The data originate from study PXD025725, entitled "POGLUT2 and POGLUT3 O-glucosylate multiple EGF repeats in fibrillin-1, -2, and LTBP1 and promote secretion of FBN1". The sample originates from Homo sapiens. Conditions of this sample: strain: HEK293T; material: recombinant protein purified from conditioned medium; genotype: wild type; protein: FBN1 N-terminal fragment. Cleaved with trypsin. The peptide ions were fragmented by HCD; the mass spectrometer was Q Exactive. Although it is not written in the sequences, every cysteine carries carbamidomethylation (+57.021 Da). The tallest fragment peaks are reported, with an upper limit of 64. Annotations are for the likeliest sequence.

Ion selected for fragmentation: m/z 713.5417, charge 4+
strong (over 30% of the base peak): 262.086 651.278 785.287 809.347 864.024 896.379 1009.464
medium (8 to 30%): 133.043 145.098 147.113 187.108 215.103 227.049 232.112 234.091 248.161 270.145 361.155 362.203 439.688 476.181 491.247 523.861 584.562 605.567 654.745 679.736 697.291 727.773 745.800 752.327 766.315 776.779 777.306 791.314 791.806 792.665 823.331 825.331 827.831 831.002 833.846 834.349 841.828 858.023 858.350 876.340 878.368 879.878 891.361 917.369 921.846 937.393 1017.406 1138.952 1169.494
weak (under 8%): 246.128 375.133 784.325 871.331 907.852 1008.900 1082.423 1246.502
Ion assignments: no assignments
Match: not identified
Observed mass: 2850.138 Da